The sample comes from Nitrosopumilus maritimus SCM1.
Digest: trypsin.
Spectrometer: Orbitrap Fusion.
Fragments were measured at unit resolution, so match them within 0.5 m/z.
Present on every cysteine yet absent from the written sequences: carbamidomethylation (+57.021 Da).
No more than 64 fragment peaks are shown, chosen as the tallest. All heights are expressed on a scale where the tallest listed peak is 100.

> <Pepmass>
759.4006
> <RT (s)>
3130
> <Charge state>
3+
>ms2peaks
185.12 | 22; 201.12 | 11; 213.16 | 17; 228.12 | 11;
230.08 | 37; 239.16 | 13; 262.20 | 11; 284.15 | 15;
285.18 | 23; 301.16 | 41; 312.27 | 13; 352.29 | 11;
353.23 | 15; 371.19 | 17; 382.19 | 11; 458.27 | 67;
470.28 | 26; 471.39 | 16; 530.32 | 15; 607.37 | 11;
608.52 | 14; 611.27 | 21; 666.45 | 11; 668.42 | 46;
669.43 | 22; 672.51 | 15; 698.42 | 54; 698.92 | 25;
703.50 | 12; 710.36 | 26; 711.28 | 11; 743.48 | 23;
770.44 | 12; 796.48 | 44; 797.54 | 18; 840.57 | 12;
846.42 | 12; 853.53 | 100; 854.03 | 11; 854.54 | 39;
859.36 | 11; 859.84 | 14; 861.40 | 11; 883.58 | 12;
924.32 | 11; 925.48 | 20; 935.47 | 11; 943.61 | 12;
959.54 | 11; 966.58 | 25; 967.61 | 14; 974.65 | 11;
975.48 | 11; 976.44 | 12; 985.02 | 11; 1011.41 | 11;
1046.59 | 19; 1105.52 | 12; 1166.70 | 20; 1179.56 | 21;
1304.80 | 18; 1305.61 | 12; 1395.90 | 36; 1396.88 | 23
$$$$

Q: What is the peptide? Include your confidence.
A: NDAFYVVDSVSLLGGAPLPVDK, 99%

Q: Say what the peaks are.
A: 262.20 y2; 458.27 y4; 668.42 y6; 796.48 y8; 853.53 y9; 966.58 y10; 1166.70 y12; 230.08 b2; 301.16 b3; 611.27 b5; 710.36 b6; 924.32 b8; 1011.41 b9; 284.15 b3-NH3; 1179.56 b11-H2O; 703.50 b13-H2O++; 669.43 y6 13C; 711.28 b6 13C; 797.54 y8 13C; 967.61 y10 13C

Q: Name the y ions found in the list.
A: y2, y4, y6, y8, y9, y10 and y12.